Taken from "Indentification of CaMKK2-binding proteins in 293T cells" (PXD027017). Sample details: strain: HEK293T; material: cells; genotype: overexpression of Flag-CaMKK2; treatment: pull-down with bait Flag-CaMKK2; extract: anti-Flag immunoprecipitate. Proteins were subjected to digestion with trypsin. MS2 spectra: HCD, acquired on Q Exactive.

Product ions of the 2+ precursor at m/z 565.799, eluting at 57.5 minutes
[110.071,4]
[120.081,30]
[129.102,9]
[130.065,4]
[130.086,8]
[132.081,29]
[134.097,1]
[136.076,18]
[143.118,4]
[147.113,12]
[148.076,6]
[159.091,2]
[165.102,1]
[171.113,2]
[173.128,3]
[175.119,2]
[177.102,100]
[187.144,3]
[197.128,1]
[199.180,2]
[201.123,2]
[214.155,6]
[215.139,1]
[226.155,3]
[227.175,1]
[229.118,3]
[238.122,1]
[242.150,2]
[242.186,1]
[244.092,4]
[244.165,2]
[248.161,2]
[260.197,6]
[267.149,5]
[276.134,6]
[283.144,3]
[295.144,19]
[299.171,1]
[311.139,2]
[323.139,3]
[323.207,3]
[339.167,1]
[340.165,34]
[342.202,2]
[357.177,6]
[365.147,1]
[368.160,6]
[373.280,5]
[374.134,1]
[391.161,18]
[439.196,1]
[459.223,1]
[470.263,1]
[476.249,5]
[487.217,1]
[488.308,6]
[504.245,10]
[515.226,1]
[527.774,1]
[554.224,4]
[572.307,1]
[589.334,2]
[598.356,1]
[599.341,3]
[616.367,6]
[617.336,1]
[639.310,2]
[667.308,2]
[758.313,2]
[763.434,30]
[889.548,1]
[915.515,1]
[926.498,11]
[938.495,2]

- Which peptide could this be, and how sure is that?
  (+57.02)-FYFQDLIK (high, 90%)

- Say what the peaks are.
  120.081 [immonium F], 129.102 [y(1)-H2O], 130.086 [y(1)-NH3], 136.076 [immonium Y], 147.113 [y(1)], 177.102 [a(1)], 199.180 [internal-LI-CO], 201.123 [internal-DL-CO], 227.175 [internal-LI], 229.118 [internal-DL], 242.186 [y(2)-H2O], 244.092 [internal-QD], 260.197 [y(2)], 276.134 [internal-FQ], 283.144 [internal-YF-CO], 311.139 [internal-YF], 340.165 [a(2)], 342.202 [internal-DLI], 357.177 [internal-QDL], 368.160 [b(2)], 373.280 [y(3)], 391.161 [internal-FQD], 439.196 [internal-YFQ], 470.263 [internal-QDLI], 488.308 [y(4)], 504.245 [internal-FQDL], 515.226 [b(3)], 554.224 [internal-YFQD], 598.356 [y(5)-H2O], 599.341 [y(5)-NH3], 616.367 [y(5)], 758.313 [b(5)], 763.434 [y(6)], 926.498 [y(7)]

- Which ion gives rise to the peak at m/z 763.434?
  The annotation at m/z 763.434 is y(6), which stands for the last 6 residues (FQDLIK), charge 1+.

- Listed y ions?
  y1, y2, y3, y4, y5, y6 and y7.

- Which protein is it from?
  Calcium/calmodulin-dependent protein kinase kinase 2 (CAMKK2, Q96RR4), residues 291 to 298.

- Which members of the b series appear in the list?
  b2, b3 and b5.